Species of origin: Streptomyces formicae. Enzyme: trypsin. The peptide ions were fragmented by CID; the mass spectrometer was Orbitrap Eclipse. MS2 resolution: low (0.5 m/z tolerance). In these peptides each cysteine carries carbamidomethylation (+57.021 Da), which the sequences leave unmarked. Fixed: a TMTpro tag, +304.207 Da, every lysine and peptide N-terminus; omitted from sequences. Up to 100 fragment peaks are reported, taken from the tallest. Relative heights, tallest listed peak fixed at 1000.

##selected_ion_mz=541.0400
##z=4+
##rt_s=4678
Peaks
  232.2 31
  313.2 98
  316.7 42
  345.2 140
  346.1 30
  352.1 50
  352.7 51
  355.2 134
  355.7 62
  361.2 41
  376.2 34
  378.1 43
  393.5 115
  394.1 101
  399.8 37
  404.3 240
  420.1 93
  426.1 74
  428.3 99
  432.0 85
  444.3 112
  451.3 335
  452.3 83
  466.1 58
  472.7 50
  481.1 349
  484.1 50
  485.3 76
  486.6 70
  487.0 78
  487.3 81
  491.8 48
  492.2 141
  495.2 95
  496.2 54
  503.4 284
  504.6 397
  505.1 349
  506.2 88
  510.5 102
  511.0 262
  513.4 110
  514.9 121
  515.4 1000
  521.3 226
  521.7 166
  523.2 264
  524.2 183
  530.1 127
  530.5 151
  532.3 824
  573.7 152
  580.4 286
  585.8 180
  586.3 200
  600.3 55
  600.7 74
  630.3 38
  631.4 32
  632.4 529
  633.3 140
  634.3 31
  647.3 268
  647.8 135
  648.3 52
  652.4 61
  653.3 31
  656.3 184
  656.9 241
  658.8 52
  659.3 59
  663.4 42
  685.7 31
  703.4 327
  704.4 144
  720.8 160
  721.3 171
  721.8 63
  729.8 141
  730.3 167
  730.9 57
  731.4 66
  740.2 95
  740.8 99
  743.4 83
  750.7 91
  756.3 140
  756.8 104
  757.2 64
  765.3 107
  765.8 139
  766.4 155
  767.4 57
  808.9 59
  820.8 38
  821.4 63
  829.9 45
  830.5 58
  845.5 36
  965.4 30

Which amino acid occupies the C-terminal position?
R (arginine).

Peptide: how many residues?
It contains 16 residues.

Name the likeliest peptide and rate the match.
VVEAFDDHVYHTVIGR (0.99)

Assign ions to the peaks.
232.2 is y2 | 345.2 is y3 | 376.2 is a1 | 404.3 is b1 | 444.3 is y4 | 485.3 is b2-H2O | 503.4 is b2 | 632.4 is b3 | 633.3 is b3 13C | 656.3 is y11(2+) | 658.8 is b9(2+) | 703.4 is b4 | 704.4 is b4 13C | 729.8 is y12(2+) | 765.3 is y13(2+) | 808.9 is b11(2+) | 829.9 is y14(2+) | 845.5 is y7

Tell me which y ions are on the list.
y2, y3, y4, y7, y11, y12, y13 and y14.

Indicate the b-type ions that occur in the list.
b1, b2, b3, b4, b9 and b11.

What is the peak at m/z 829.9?
The peak at m/z 829.9 belongs to y14(2+), i.e. the last 14 residues (EAFDDHVYHTVIGR), charge 2+.